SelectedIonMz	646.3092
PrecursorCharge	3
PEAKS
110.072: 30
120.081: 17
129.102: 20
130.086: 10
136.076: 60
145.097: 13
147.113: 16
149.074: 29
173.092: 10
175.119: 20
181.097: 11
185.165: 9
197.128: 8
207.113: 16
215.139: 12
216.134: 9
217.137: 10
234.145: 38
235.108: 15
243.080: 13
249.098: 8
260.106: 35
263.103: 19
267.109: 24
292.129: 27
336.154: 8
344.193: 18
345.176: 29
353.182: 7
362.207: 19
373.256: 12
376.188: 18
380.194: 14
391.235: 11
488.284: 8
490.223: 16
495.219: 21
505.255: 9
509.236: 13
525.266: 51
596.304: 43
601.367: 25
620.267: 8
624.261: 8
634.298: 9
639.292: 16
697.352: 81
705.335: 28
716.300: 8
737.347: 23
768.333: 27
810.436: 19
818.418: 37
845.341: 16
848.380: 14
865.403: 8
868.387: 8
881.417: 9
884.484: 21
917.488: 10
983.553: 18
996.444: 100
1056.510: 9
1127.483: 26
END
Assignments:
* 147.113 = y1 +K
* 234.145 = y2 +S
* 362.207 = y3 +Q
* 525.266 = y4 +Y
* 596.304 = y5 +A
* 697.352 = y6 +T
* 810.436 = y7 +L
* 1056.510 = y9 +DM
* 260.106 = b2 +MQ
* 639.292 = b5 +LEH
* 768.333 = b6 +E
* 881.417 = b7 +L
* 996.444 = b8 +D
* 1127.483 = b9 +M
* 129.102 = y1-H2O
* 130.086 = y1-NH3
* 216.134 = y2-H2O
* 344.193 = y3-H2O
* 345.176 = y3-NH3
* 173.092 = y3-NH3^2
* 243.080 = b2-NH3
* 197.128 = int LT-H2O
* 207.113 = int AY-CO
* 215.139 = int LT
* 235.108 = int AY
* 249.098 = int EH-H2O
* 267.109 = int EH
* 292.129 = int YQ
* 336.154 = int TAY
* 380.194 = int LEH
* 495.219 = int HELD
* 509.236 = int LEHE
* 110.072 = imm(H)
* 136.076 = imm(Y)
Match: MQLEHELDMLTAYQSK (confidence 99%)
Chemical formula: C83H133N21O28S2
Matched intensity: 65%
Cleavages seen: 12 of 15
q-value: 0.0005
Residues whose order the peaks leave open: M1-Q2, L3-H5

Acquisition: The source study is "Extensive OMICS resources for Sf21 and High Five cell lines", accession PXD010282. The study's record names Spodoptera frugiperda and Trichoplusia ni. The sample: strain: Sf21; material: cells; extract: tryptic peptides, high pH reversed-phase prefractionated; method: MaxQuant Andromeda peak list, HCD FTMS. Digestion of the proteins employed trypsin. Fragments with a clear isotope pattern were recalculated as singly charged ions.